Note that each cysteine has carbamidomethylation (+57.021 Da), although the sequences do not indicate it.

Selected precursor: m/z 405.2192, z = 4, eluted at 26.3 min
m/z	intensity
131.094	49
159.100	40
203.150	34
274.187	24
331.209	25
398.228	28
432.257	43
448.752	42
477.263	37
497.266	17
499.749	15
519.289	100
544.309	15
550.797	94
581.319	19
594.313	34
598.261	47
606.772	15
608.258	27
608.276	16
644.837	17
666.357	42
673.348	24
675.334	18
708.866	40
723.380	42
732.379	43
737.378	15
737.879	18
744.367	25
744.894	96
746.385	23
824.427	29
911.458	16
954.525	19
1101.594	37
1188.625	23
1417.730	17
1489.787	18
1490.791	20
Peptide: KGAGTSFGTSSAPPPKK
Confidence: 99%
Could also be: n/a
Elemental formula: C71H116N20O23 | Mass error: -2.8 ppm | Matched intensity: 74% | Backbone bonds with an ion: 12 of 16 | From protein: 5-hydroxytryptamine receptor 1A (Htr1a, Q64264) | Taxon: Mus musculus | Neutral mass: 1616.848 Da | Residues the ladder does not order: A12-K16
Ions assigned: 131.094 z1, 203.150 c2, 274.187 c3, 331.209 c4, 398.228 z8^2, 432.257 c5, 448.752 z9^2, 477.263 z10^2, 499.749 c11^2, 519.289 c6, 550.797 z11^2, 594.313 z12^2, 644.837 z13^2, 666.357 c7, 673.348 z14^2, 708.866 z15^2, 723.380 c8, 737.378 z16^2, 737.879 z16^2+i, 744.894 c16^2, 824.427 c9, 911.458 c10, 954.525 z10+H, 1101.594 z11+H, 1188.625 z12+H, 1417.730 z15+H

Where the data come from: Origin (species): Mus musculus. The sample: material: hippocampal synaptosomes; treatment: DSSO cross-linking. Digestion was done with trypsin. Acquisition: ETD on LTQ Orbitrap.